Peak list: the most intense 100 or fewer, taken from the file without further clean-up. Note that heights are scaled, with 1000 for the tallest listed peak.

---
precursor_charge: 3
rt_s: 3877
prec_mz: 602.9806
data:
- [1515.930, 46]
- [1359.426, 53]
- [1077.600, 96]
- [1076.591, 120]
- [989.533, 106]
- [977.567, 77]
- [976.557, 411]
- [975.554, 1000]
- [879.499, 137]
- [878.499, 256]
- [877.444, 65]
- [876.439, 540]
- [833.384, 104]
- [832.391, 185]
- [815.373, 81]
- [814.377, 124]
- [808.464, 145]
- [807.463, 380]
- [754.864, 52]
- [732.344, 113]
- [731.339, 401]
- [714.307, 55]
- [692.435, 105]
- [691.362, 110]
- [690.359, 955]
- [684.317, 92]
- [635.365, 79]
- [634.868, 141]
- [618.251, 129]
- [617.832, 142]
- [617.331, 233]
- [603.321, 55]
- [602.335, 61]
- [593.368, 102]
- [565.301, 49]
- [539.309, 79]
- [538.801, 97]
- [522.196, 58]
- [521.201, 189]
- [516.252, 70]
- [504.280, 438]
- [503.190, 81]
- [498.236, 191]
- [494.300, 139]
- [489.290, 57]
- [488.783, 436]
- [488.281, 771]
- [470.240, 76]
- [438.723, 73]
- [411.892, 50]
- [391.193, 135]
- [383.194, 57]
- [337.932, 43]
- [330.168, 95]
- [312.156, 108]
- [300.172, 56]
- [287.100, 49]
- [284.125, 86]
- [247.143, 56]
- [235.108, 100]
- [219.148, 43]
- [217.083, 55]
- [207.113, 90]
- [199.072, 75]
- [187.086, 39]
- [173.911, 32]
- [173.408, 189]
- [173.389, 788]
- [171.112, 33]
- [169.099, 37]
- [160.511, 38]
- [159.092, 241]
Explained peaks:
975.554	y9
488.281	y9++
488.783	y9++ 13C
976.557	y9 13C
731.339	b7
807.463	y7
878.499	y8
521.201	b5
832.391	b8
808.464	y7 13C
634.868	y12-H2O++
494.300	y4
879.499	y8 13C
618.251	b6
814.377	b8-H2O
1076.591	y10
732.344	b7 13C
692.435	y6
593.368	y5
235.108	b2
538.801	y10++
1077.600	y10 13C
207.113	a2
284.125	PAD internal
503.190	b5-H2O
815.373	b8-H2O 13C
635.365	y12-H2O++ 13C
977.567	y9 13C2
489.290	y9++ 13C2
383.194	GDPL internal
247.143	VF internal
714.307	b7-NH3
287.100	NGD internal
219.148	VF-CO internal
169.099	PA internal
First choice: FSNGDPLTPADVVFSLK
Estimated probability: 99%
Formula: C83H127N19O26
Theoretical neutral mass: 1805.9200 Da
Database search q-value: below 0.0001
Protein match: Heme-binding protein A (hbpA, A0A0D8FTQ9)
Position in protein: 115-131
Species: Ferrimicrobium acidiphilum
Precursor neutral mass: 1805.920 Da
Looks chimeric with: ESLWWLTDR, charge 2, m/z 603.30; its peaks: b2 217.083, b3 330.168, y3 391.193, y4 504.280, y5 690.359, y6 876.439

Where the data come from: Sample organism: Ferrimicrobium acidiphilum DSM 19497. Recorded for this sample: run type: fraction series; strain: DSM 19497; material: cells; fraction: basic reverse phase fraction 01. The sample was digested using trypsin. The instrument was Orbitrap Fusion, and the fragmentation method was HCD.